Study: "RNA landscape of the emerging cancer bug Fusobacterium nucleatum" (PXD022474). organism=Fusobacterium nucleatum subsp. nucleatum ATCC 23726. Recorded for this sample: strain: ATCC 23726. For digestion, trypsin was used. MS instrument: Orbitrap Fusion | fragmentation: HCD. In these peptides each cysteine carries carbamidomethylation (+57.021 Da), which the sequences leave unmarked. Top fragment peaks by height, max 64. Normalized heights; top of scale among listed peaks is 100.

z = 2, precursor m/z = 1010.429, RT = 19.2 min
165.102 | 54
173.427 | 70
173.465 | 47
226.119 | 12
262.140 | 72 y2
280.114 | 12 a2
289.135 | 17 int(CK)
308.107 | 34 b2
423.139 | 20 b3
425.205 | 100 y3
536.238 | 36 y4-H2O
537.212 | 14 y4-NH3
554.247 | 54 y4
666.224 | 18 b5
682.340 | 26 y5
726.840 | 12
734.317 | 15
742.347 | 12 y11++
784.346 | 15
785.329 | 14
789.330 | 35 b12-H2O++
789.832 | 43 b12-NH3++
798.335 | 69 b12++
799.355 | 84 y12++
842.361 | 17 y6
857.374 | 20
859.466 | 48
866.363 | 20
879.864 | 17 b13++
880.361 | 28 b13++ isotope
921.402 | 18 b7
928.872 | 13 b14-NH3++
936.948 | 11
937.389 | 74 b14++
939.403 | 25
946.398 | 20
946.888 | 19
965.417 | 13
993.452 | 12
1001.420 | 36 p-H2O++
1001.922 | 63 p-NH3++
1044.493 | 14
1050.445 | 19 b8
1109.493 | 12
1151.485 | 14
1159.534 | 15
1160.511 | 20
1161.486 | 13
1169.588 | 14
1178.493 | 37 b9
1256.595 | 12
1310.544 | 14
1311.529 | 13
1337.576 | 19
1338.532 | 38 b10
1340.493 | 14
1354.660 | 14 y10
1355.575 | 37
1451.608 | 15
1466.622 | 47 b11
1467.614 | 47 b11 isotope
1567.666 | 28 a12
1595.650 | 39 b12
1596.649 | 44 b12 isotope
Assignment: FCDNEVREQCKEYDK, 0.99
Modified residues: only the fixed ones
Molecular formula: C83H126N24O31S2
Theoretical neutral mass: 2018.8462 Da
Matched intensity: 65%
Cleavages seen: 12 of 14
From protein: Acyl-CoA dehydrogenase, C-terminal domain protein (acdA, D5REL3)
Location: 19-33
Order taken from the database: F1-C2, V6-R7